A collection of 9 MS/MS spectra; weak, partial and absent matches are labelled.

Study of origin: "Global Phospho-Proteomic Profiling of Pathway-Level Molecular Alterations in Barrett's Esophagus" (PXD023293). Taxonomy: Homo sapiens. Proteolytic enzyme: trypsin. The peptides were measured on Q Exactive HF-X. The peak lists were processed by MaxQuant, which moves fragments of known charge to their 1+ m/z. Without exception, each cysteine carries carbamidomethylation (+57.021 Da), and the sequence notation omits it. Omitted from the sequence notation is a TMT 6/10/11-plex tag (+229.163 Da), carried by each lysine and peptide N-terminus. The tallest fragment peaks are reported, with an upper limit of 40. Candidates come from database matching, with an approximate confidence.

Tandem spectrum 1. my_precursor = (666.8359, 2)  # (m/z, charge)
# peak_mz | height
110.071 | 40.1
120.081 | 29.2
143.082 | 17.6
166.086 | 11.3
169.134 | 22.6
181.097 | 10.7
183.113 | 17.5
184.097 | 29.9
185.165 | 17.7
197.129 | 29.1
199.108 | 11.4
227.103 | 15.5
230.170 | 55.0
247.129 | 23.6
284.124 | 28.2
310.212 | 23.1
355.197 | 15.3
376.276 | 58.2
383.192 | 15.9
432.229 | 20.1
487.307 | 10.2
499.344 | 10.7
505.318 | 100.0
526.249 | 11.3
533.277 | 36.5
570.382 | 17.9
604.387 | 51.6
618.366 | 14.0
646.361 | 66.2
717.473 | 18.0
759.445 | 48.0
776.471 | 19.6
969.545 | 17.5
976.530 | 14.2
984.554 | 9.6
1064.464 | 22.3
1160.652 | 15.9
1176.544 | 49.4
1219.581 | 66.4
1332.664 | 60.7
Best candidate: unknown

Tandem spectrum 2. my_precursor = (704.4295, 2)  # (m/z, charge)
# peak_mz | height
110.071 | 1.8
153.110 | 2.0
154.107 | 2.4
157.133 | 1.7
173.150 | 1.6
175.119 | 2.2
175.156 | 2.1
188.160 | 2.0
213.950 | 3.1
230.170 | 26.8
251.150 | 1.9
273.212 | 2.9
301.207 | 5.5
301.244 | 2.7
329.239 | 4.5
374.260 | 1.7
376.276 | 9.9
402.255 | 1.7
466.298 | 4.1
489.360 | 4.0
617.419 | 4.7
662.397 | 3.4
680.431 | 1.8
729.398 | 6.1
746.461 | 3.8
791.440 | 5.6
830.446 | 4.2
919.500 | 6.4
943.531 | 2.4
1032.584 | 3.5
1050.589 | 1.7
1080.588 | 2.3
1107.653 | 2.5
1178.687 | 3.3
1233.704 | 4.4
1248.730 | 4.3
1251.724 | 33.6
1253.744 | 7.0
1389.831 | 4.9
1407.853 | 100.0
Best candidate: unassigned

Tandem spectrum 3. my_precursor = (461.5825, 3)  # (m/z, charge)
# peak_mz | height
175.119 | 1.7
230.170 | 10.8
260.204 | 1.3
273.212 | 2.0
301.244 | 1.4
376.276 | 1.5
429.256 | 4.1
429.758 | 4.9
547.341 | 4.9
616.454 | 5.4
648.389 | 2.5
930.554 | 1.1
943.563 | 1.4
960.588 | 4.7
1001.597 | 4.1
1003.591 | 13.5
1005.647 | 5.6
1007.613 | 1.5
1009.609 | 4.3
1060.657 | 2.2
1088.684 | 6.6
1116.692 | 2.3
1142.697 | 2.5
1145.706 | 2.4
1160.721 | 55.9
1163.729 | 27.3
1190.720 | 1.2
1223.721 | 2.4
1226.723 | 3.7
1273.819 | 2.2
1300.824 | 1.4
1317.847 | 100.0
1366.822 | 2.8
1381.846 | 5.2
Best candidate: not identified

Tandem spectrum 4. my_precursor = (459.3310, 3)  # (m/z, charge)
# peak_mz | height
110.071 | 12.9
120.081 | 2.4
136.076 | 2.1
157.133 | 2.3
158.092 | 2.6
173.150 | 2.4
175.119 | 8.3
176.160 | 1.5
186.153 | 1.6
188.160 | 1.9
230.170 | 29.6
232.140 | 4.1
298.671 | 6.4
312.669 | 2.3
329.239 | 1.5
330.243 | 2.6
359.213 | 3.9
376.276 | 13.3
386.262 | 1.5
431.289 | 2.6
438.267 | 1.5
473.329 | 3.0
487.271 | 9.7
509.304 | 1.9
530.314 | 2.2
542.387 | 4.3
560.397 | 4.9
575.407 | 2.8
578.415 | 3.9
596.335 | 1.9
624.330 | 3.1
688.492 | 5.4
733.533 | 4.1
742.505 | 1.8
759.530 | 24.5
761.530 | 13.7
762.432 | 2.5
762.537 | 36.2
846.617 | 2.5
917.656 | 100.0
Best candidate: unidentified

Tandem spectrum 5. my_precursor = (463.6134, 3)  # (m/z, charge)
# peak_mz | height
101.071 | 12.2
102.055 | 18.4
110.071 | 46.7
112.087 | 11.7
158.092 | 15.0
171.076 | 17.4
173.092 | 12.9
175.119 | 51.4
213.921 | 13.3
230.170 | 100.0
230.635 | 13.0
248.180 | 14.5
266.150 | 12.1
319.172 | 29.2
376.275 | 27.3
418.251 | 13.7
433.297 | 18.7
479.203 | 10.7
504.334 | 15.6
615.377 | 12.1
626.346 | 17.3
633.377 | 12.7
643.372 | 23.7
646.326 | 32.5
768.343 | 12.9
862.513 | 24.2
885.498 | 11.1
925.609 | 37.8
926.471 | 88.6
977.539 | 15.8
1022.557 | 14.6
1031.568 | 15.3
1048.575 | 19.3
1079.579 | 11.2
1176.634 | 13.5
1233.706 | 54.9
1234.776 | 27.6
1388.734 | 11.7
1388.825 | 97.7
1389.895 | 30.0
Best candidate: RQEIEQK
Conf.: medium
Lower-ranked matches: none in contention
Annotated peaks: [(101.07, "Q immonium"), (102.06, "E immonium"), (112.09, "R-NH3 immonium"), (230.17, "cleaved tag"), (376.28, "y1"), (504.33, "y2"), (615.38, "a3"), (626.35, "b3-NH3"), (633.38, "y3"), (643.37, "b3"), (885.50, "b5"), (1388.83, "prec")]

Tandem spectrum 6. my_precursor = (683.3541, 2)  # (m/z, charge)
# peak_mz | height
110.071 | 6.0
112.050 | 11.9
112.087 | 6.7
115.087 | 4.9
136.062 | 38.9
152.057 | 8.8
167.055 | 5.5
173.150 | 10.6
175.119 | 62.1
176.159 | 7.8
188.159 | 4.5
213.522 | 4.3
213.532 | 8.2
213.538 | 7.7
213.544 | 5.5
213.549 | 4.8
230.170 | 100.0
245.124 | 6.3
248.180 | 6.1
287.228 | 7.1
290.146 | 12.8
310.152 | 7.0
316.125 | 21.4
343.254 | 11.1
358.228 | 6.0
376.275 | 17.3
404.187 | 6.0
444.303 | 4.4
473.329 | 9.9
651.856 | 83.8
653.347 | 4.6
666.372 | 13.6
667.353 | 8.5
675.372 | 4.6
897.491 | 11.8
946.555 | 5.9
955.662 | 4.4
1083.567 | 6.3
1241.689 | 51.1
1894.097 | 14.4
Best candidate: no reliable match

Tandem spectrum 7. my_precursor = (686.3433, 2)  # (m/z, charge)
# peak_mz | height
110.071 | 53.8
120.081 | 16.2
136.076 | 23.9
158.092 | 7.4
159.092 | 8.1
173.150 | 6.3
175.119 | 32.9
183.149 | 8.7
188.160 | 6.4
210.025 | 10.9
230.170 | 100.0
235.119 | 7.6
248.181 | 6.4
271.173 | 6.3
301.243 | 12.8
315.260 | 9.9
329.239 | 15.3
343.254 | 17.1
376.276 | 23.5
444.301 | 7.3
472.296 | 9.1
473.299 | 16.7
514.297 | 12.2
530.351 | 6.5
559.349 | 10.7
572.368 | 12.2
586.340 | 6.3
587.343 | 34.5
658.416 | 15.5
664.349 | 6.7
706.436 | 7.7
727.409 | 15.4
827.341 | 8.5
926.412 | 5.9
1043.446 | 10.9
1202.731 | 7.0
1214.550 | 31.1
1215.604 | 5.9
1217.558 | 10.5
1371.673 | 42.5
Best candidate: not identified

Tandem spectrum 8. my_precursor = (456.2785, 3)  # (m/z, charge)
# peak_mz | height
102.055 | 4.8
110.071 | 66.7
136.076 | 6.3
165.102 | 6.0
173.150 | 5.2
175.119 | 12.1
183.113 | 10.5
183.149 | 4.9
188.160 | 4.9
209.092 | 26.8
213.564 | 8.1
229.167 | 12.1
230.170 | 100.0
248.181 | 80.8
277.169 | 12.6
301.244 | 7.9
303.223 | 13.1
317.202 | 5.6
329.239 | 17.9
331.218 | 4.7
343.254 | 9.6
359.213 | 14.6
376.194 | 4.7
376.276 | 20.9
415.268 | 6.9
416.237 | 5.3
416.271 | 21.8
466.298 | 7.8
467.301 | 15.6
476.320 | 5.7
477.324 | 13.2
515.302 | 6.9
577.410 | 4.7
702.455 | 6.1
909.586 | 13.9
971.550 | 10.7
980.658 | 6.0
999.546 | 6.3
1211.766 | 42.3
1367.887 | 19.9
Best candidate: VSHSHTLK
Conf.: very low
Lower-ranked matches: none in contention
Annotated peaks: [(110.07, "H immonium"), (230.17, "cleaved tag"), (277.17, "b3²⁺"), (301.24, "a1"), (329.24, "b1"), (376.28, "y1"), (416.27, "b2")]

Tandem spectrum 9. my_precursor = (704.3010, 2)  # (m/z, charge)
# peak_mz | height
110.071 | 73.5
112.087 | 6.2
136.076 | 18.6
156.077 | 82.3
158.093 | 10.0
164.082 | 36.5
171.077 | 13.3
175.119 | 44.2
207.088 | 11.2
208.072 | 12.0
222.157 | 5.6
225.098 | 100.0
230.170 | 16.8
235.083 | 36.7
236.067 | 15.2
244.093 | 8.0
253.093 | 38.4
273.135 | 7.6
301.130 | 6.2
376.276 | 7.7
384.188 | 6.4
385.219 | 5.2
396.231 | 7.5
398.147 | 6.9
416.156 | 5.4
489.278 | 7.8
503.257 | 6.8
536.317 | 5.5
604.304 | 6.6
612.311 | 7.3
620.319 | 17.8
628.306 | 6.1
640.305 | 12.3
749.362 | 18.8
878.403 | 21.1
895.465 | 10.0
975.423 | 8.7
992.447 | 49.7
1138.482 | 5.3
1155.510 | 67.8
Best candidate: none found